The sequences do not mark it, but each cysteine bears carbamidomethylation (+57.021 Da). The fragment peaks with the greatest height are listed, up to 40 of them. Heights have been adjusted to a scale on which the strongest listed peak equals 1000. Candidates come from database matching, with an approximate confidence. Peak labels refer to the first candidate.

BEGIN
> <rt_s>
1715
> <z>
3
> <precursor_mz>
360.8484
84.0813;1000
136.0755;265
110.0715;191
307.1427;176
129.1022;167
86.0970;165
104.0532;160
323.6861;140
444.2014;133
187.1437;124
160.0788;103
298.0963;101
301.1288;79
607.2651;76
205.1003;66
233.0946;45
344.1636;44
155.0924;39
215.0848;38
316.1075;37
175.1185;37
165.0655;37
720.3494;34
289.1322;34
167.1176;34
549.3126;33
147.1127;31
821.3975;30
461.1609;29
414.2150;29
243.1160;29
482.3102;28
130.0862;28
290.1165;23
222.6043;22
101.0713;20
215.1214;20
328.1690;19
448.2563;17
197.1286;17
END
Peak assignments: imm(K-17) (84.0813); imm(Y) (136.0755); imm(H) (110.0715); y2 (307.1427); y1-18 (129.1022); imm(L/I) (86.0970); imm(M) (104.0532); y3 (444.2014); y4 (607.2651); b3-17 (344.1636); y5 (720.3494); y2-18 (289.1322); y1 (147.1127); y6 (821.3975); int(YHC) (461.1609); int(LYH) (414.2150); b2-17 (243.1160); y1-17 (130.0862); y2-17 (290.1165); y3^2 (222.6043)
Call: KMTLYHCK, 99%
Formula: C47H77N13O12S2 | Calculated mass: 1079.5256 Da | Precursor mass error: -2.1 ppm | Backbone bonds with an ion: 6 of 7 | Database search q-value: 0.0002 | Organism: Homo sapiens | Observed mass: 1079.523 Da

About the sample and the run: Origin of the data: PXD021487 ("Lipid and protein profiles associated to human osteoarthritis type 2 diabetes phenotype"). In terms of species, the sample is from Homo sapiens. Sample conditions: material: cartilage tissue; clinical group: osteoarthritis; extract: tryptic peptide digest. Digestion protease: trypsin. Instrument and fragmentation method: Q Exactive, HCD.